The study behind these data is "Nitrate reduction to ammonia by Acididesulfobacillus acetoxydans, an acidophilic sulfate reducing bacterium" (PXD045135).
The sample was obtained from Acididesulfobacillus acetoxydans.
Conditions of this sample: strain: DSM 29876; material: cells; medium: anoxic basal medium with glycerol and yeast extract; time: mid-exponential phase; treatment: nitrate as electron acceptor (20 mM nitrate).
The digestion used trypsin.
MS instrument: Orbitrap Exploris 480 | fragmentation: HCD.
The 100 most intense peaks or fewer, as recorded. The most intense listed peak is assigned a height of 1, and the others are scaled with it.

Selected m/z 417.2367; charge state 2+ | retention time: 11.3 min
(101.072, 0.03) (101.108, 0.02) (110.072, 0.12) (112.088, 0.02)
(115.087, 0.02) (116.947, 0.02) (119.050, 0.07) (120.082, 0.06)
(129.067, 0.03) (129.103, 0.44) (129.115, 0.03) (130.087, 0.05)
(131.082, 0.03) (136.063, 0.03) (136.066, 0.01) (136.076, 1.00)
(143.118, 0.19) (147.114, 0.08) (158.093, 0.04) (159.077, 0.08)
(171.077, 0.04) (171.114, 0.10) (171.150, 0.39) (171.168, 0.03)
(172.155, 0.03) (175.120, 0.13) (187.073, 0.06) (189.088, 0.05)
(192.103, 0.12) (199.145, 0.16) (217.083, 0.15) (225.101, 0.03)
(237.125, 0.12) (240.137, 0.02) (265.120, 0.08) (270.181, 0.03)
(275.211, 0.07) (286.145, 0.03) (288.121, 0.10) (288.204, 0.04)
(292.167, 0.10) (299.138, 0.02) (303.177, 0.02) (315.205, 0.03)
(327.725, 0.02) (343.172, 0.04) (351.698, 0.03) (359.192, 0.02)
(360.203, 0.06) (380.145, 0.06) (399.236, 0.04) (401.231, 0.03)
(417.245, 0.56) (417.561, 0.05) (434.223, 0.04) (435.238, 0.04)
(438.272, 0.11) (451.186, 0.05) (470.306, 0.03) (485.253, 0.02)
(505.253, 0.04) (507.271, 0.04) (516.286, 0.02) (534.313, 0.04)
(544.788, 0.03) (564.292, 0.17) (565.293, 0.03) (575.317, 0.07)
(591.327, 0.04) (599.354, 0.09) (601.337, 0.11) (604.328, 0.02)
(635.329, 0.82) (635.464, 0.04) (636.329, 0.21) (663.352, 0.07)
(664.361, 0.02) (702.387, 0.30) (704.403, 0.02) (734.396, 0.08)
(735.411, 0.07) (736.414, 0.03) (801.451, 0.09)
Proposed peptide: VVAGFGQR (prob. 99%)
Elemental formula: C37H60N12O10 | Theoretical neutral mass: 832.4555 Da | Precursor error: +4.0 ppm | Bond coverage: 7 of 7 | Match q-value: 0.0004 | Source protein: Membrane-bound metallopeptidase (DEACI_0052, A0A8S0X2R3) | Protein's organism: Acididesulfobacillus acetoxydans | Observed mass: 832.459 Da | Residues whose order the peaks leave open: none
Annotated peaks: imm(Q) = 101.072, imm(R-NH3) = 112.088, imm(F) = 120.082, imm(R) = 129.115, y1-NH3 = 158.093, a2 = 171.150, a2 isotope = 172.155, y1 = 175.120, b2 = 199.145, b3 = 270.181, y2 = 303.177, y3-NH3 = 343.172, y7-NH3²⁺ = 359.192, y3 = 360.203, y4 = 507.271, y5 = 564.292, y5 isotope = 565.293, y6 = 635.329, y6 isotope = 636.329, y7 = 734.396
Probable co-eluting peptide: YTDAVTYYKK [z=3] - y1 = 147.114, b2 = 265.120, y2 = 275.211, b3 = 380.145, y3 = 438.272, b4 = 451.186, y4 = 601.337, y5 = 702.387, y6 = 801.451